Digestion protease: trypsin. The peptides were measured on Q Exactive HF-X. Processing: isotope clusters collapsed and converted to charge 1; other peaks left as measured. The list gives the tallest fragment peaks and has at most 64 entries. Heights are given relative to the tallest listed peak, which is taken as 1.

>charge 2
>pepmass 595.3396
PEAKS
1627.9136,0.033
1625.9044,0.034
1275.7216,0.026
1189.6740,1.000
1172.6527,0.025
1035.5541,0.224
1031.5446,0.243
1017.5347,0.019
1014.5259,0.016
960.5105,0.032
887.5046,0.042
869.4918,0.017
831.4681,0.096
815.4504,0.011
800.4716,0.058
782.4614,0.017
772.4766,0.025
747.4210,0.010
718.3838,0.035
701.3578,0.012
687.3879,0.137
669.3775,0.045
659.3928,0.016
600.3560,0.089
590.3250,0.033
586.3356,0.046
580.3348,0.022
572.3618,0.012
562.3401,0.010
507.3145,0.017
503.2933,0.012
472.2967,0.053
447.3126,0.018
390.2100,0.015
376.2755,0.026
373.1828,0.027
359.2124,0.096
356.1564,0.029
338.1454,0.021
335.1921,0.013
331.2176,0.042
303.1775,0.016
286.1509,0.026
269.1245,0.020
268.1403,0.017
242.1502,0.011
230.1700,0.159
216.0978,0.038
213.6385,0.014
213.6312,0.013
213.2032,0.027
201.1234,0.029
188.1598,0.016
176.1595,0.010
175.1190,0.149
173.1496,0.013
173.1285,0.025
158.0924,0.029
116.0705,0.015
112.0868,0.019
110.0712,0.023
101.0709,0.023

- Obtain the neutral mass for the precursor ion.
  In daltons, 1188.665, from (m/z − 1.00728) × 2.

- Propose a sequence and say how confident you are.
  (tmt)-ELQSLSQR
Estimated probability: 99%

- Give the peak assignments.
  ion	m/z
y1+	175.1190
y2+	303.1775
y3+	390.2100
y4+	503.2933
y5+	590.3250
y6+	718.3838
y7+	831.4681
b1+	359.2124
b2+	472.2967
b3+	600.3560
b4+	687.3879
b5+	800.4716
b6+	887.5046
y1-NH3+	158.0924
y2-NH3+	286.1509
y3-NH3+	373.1828
y6-NH3+	701.3578
b4-H2O+	669.3775
b5-H2O+	782.4614
b6-H2O+	869.4918
a1+	331.2176
a3+	572.3618
a4+	659.3928
a5+	772.4766
prec-H2O++	586.3356
prec+	1189.6740
Imm-Q	101.0709
Imm-R-NH3	112.0868
intact tag	230.1700

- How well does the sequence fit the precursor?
  The deviation from the calculated m/z of 595.3405 is -1.6 ppm.